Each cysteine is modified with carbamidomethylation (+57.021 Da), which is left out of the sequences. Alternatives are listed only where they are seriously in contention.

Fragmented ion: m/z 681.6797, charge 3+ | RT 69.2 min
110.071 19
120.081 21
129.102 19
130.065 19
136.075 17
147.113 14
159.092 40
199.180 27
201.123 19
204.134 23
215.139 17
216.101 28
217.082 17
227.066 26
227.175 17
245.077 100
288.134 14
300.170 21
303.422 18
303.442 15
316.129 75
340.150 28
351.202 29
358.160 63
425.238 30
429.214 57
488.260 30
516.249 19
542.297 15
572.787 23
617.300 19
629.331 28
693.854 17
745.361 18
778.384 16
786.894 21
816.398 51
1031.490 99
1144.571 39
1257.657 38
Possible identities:
  EDLIWELLSQAQEHFGK | very high, 99%
PTMs: none
Chemical formula: C93H139N23O29
Precursor mass error: +3.1 ppm
Explained intensity: 88%
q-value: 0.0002
Observed mass: 2042.017 Da
Matched peaks: y1 (147.11), y2 (204.13), y3 (351.20), y4 (488.26), y5 (617.30), y6 (745.36), y7 (816.40), y9 (1031.49), y9 2+ (516.25), y10 (1144.57), y10 2+ (572.79), y11 (1257.66), y11 2+ (629.33), y12 2+ (693.85), y13 2+ (786.89), b2 (245.08), b3 (358.16), y1-H2O (129.10), y13-NH3 2+ (778.38), b2-H2O (227.07), b3-H2O (340.15), a2 (217.08), internal LI-CO (199.18), internal LS (201.12), internal LI (227.18), internal WE-CO (288.13), internal IW (300.17), internal WE (316.13), internal IWE (429.21), internal LIWE (542.30), immonium H (110.07), immonium F (120.08), immonium W (159.09)

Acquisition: Peptides were produced with trypsin as the protease. For these measurements the instrument was Q Exactive HF-X.